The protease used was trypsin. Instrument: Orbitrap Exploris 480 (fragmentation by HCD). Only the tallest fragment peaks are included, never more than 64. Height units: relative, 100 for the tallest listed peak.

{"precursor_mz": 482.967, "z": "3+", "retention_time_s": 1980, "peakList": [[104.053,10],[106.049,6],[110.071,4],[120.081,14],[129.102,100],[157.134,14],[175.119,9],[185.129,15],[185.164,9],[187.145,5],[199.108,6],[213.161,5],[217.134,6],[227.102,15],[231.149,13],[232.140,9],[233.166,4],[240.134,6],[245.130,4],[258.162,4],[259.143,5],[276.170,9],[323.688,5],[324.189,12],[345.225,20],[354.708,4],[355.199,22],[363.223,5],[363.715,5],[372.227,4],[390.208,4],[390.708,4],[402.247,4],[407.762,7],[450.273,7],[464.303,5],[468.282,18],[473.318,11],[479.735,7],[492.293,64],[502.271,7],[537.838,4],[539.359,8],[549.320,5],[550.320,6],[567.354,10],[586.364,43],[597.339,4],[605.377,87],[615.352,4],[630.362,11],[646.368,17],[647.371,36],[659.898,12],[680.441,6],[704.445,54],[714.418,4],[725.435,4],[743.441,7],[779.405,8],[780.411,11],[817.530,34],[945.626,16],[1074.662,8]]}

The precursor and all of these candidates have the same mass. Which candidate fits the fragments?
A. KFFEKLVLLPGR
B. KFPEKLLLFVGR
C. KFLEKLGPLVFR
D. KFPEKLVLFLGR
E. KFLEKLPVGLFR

Answer: D
Match counts for b and y ions: 5 for A, 15 for B, 4 for C, 18 for D and 5 for E.

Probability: 99%
Peak annotations: immonium F (120.081); y1 (175.119); int LV-28 (185.164); int PE-28 (199.108); int LV (213.161); int FP-28 (217.134); int PE (227.102); y2 (232.140); int FP (245.130); b2-18 (258.162); b2-17 (259.143); b2 (276.170); y3 (345.225); int PEK (355.199); b6-18(2+) (363.223); b6-17(2+) (363.715); b6(2+) (372.227); int PEKL (468.282); y8(2+) (473.318); y4 (492.293); b4 (502.271); y9(2+) (537.838); int PEKLV (567.354); y10(2+) (586.364); y5 (605.377); b5 (630.362); y11(2+) (659.898); y6 (704.445); b6-18 (725.435); b6 (743.441); y7 (817.530); y8 (945.626); y9 (1074.662)